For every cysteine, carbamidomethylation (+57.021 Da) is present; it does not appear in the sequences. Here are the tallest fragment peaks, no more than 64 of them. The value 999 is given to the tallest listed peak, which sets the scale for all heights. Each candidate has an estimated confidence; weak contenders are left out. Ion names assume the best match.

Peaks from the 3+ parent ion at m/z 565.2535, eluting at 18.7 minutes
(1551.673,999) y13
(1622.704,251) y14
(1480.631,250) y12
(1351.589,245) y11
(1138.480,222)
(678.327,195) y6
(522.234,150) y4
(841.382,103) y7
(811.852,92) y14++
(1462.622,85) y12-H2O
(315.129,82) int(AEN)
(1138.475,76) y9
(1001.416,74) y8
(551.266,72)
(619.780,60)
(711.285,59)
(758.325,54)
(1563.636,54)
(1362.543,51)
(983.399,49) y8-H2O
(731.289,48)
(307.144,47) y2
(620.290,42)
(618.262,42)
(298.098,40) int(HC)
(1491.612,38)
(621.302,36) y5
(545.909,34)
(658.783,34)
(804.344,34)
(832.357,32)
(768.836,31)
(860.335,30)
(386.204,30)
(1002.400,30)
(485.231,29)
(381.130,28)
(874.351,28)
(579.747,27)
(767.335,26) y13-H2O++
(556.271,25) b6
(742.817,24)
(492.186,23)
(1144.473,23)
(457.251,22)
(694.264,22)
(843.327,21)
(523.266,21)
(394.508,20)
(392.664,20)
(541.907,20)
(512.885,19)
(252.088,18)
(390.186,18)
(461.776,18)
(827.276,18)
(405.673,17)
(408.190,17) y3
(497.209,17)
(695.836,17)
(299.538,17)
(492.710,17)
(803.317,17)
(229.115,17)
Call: AAAENVHCYGVNTCK
Certainty: 99%
Mods: only the fixed ones
Explained intensity: 65%
Backbone bonds with an ion: 12 of 14
Protein: Silver efflux pump (CCNA_03001, A0A0H3CDN1)
Location: 38-52
Organism: Caulobacter vibrioides
Neutral mass: 1692.739 Da

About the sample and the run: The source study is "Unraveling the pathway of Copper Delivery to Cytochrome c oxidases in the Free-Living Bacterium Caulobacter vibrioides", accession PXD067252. The sample is from Caulobacter vibrioides NA1000. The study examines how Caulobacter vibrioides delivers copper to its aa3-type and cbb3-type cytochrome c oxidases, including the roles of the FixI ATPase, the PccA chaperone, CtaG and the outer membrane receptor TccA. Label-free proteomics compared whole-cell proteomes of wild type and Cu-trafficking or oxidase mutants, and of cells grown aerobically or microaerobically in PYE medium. Experimental condition: strain: NA1000; material: whole cells. Proteolytic enzyme: trypsin. Analysis was carried out on timsTOF Pro.